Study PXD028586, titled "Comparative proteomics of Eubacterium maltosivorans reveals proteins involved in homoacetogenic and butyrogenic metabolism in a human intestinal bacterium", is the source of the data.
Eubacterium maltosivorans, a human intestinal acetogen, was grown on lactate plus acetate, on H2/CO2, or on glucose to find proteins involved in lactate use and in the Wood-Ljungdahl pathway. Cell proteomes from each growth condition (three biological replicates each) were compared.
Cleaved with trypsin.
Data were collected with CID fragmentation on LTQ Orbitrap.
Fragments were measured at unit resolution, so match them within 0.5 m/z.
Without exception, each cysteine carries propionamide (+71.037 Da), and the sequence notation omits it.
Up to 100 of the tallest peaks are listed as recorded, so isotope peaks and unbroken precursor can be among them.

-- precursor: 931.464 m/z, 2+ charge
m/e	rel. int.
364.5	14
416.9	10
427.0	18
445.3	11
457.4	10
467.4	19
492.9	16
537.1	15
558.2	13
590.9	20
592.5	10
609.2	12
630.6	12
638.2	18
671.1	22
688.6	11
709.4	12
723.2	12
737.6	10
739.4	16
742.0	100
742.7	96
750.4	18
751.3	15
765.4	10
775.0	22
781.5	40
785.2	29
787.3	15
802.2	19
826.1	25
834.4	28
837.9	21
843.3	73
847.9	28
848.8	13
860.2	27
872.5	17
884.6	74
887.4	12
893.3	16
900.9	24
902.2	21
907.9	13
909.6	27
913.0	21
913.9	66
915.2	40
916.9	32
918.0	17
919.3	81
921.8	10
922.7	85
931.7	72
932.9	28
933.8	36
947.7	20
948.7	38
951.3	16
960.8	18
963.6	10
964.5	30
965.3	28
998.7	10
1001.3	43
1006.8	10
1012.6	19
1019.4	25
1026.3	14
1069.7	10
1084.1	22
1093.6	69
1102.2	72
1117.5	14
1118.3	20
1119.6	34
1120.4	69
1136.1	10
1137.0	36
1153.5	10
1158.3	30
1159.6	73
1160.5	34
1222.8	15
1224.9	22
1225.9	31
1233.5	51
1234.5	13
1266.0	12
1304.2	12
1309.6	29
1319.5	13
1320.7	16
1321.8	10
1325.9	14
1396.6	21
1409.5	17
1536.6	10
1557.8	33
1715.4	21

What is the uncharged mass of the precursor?
1860.913 Da, from (m/z − 1.00728) × 2.

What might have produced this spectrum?
FLYESESYTPSANLLK 0.99

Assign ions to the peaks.
y5: 558.2
y7: 742.7
y8: 843.3
precursor-H2O 2+: 922.7
b8: 1019.4
y10: 1093.6
b9: 1120.4
y12: 1309.6

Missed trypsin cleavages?
No.